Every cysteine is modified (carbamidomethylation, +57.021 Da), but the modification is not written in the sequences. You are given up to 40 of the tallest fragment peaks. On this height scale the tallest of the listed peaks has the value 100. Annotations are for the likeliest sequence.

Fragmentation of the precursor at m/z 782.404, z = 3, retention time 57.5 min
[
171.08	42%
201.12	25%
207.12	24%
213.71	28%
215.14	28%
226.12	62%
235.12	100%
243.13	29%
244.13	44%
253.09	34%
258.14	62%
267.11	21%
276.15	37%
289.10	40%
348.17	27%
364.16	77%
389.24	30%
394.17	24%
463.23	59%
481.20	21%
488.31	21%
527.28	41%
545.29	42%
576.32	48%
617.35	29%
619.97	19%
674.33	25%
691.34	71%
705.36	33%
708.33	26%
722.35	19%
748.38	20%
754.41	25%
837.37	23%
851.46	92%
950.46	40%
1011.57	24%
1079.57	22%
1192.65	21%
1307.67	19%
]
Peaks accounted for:
276.15 y2 +EK
389.24 y3 +I
488.31 y4 +V
617.35 y5 +E
754.41 y6 +H
851.46 y7 +P
1079.57 y9 +DL
1192.65 y10 +L
1307.67 y11 +D
545.29 b5
674.33 b6 +E
691.34 b12²⁺
258.14 y2-H2O
171.08 b2-H2O
527.28 b5-H2O
364.16 int(PHE)
463.23 int(DLPH)
481.20 int(HDLD)
576.32 int(PHEVI)
705.36 int(PHEVIE)
Suggested sequence: STDKLEINHDLDLPHEVIEK (99%)
Modified residues: none | Calculated mass: 2344.1911 Da | Matched intensity: 55% | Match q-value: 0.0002 | From protein: tRNA-aminoacylation cofactor ARC1 (ARC1, P46672) | Protein's organism: Saccharomyces cerevisiae

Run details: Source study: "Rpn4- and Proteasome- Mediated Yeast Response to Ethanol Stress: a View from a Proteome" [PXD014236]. Source organism: Saccharomyces cerevisiae. Baker's yeast strains (wild type, RPN4 deletion, and reduced-proteasome PRE1 promoter mutant) were exposed briefly to ethanol. The proteomes were compared to see how the ubiquitin-proteasome system and Rpn4 shape the ethanol stress response. Peptides were generated by digestion with trypsin. Acquisition was done on Q Exactive HF.